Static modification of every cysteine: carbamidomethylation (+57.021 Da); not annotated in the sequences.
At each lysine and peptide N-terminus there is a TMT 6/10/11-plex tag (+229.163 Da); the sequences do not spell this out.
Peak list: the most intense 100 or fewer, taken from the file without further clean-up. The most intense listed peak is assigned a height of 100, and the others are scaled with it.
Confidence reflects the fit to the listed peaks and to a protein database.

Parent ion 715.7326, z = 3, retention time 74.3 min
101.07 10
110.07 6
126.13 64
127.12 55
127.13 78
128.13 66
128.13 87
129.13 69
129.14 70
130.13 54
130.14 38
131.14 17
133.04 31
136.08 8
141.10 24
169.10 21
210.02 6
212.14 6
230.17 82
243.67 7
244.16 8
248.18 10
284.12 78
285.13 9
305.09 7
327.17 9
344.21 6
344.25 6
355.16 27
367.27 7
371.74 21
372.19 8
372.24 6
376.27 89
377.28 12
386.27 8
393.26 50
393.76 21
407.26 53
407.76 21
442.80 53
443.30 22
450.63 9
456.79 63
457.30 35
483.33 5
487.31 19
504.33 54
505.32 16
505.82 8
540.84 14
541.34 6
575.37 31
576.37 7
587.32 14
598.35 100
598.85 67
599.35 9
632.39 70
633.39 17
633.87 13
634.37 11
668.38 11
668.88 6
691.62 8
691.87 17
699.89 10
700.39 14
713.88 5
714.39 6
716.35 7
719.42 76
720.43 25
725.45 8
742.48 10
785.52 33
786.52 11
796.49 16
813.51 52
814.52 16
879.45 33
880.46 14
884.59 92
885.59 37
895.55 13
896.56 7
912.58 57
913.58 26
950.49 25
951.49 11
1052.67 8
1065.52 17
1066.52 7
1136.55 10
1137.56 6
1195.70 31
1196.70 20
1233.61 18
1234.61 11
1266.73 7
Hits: {"RVGLSAVPADACSGAQK": "confident"}
Mods: only the fixed ones
Formula: C85[13C]8H159N25[15N]2O28S
Backbone bonds with an ion: 13 of 16
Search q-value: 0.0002
Residues whose order the peaks leave open: V2-S5
Peak annotations:
- 598.35: b10++
- 884.59: a7+
- 376.27: y1+
- 128.13: tag reporter
- 230.17: tag ion
- 127.13: tag reporter
- 284.12: int(PAD)
- 719.42: y5+
- 632.39: y4+
- 129.14: tag reporter
- 129.13: tag reporter
- 598.85: b10++ iso1
- 128.13: tag reporter
- 126.13: tag reporter
- 456.79: b7++
- 912.58: b7+
- 127.12: tag reporter
- 130.13: tag reporter
- 504.33: y2+
- 407.26: b6++
- 813.51: b6+
- 130.14: tag reporter
- 885.59: a7+ iso1
- 457.30: b7++ iso1
- 785.52: a6+
- 879.45: y6+
- 1195.70: b10+
- 133.04: C(cam) immonium
- 575.37: y3+
- 355.16: int(PADA)
- 913.58: b7+ iso1
- 950.49: y7+
- 720.43: y5+ iso1
- 141.10: int(PA-CO)
- 407.76: b6++ iso1
- 371.74: b5++
- 169.10: int(PA)
- 1196.70: b10+ iso1
- 487.31: y2-NH3+
- 1233.61: y10+
- 131.14: tag reporter
- 633.39: y4+ iso1
- 1065.52: y8+
- 814.52: b6+ iso1
- 505.32: b8++
- 796.49: b6-NH3+
- 880.46: y6+ iso1
- 540.84: b9++
- 633.87: b11++
- 895.55: b7-NH3+
- 377.28: y1+ iso1
- 951.49: y7+ iso1
- 786.52: a6+ iso1
- 1234.61: y10+ iso1
- 634.37: b11++ iso1
- 1136.55: y9+
- 742.48: b5+
- 101.07: Q immonium
- 285.13: int(PAD) iso1
- 599.35: b10++ iso2
- 505.82: b8++ iso1
- 725.45: b5-NH3+
- 244.16: y2-NH3++
- 386.27: b1+
- 896.56: b7-NH3+ iso1
- 1066.52: y8+ iso1
- 1266.73: b11+
- 305.09: int(CSG)
- 576.37: y3+ iso1
- 541.34: b9++ iso1
- 714.39: b12++ iso1
- 372.24: b5++ iso1
- 1137.56: y9+ iso1
- 713.88: b12++

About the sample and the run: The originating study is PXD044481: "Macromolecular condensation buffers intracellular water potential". Biological source: Mus musculus. Experimental condition: material: primary lung fibroblasts; tmt channels: control, hypoosmotic, hyperosmotic, low temperature, high temperature (duplicates) mixed in one run. Protein cleavage by trypsin. The spectra come from Q Exactive, and fragmentation was by HCD.